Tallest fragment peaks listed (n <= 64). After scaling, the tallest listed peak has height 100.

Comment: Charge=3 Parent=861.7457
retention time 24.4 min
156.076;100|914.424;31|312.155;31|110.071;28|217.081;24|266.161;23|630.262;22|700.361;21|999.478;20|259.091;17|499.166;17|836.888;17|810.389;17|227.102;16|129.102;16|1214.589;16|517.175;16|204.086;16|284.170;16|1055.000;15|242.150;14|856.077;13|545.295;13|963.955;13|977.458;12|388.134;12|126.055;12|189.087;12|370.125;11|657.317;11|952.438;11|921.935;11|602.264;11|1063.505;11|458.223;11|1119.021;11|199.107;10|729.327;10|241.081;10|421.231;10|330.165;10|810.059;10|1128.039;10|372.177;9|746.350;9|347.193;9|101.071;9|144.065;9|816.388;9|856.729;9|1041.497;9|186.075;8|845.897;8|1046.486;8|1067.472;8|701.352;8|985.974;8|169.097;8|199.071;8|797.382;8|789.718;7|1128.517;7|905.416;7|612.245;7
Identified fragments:
y1 +H 156.076
y2 +K 284.170
y3 +H 421.231
y6 +HAA 700.361
y8 +HD 952.438
y9 +D 1067.472
y15++ 845.897
y16++ +H 914.424
y17++ +V 963.955
y18++ +A 999.478
y19++ +Q 1063.505
y21+++ +LQ 789.718
b2 +DT 217.081
b3 +L 330.165
b4 +Q 458.223
b6 +QA 657.317
b15++ 816.388
b19++ 1046.486
b22++ +AHK 1214.589
y2-H2O 266.161
y7-H2O 797.382
y15-H2O++ 836.888
y16-H2O++ 905.416
y19-NH3++ 1055.000
y20-NH3++ 1119.021
b2-H2O 199.071
b3-H2O 312.155
a2 189.087
precursor-NH3+++ 856.077
internal-LQ 242.150
immonium Q 101.071
immonium H 110.071
Rank 1: DTLQQAVHEATGHKDHDHAAHKH (99%)
Chemical formula: C108H163N39O36
Bonds covered: 14 of 22
Observed mass: 2582.215 Da
Residues whose order the peaks leave open: D1-T2, E9-K14, H16-D17, H18-A19

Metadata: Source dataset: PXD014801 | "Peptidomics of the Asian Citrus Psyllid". The sample is from Diaphorina citri. Prep note: protease digestion skipped. These spectra were measured on Orbitrap Fusion Lumos.